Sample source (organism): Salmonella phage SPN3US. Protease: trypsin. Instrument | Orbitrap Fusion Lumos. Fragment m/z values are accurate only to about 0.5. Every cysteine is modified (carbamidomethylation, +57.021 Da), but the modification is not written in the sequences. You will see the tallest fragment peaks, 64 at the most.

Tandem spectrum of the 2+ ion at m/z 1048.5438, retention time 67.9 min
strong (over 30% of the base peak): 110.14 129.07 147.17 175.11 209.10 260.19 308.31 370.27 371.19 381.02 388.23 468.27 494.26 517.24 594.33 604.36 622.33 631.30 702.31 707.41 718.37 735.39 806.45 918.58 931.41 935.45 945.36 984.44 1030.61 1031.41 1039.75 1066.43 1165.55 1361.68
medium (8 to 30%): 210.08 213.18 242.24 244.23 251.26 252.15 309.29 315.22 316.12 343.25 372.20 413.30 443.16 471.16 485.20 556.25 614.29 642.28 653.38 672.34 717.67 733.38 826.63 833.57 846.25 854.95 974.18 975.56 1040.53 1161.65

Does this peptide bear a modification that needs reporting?
No reportable modification.

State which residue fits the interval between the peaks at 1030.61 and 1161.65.
Gap of 131.04 observed, consistent with residue mass 131.04 for methionine (M).

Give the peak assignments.
110.14 -> imm. H | 129.07 -> y_1-H2O | 147.17 -> y_1 | 242.24 -> b_2 | 260.19 -> y_2 | 343.25 -> a_3 | 370.27 -> y_3-H2O | 371.19 -> b_3 | 372.20 -> b_3 13C | 388.23 -> y_3 | 485.20 -> b_4 | 517.24 -> y_4 | 594.33 -> a_5 | 604.36 -> b_5-H2O | 614.29 -> y_5-NH3 | 622.33 -> b_5 | 631.30 -> y_5 | 672.34 -> y_12-H2O 2+ | 702.31 -> y_6 | 707.41 -> a_6 | 718.37 -> b_6-NH3 | 733.38 -> b_13 2+ | 735.39 -> b_6 | 806.45 -> b_7 | 931.41 -> y_8 | 935.45 -> b_8 | 975.56 -> b_17 2+ or y_17-H2O 2+ | 984.44 -> y_17 2+ | 1030.61 -> y_9 | 1039.75 -> prec-H2O 2+ | 1066.43 -> b_9 | 1161.65 -> y_10 | 1165.55 -> b_10 | 1361.68 -> y_12

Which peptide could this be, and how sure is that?
KLENHLAEMVTQANEQLK
Confidence: very strong

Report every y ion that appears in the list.
y1, y2, y3, y4, y5, y6, y8, y9, y10, y12 and y17.

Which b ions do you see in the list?
b2, b3, b4, b5, b6, b7, b8, b9, b10 and b13.

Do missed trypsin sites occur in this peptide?
n = 1; after K1.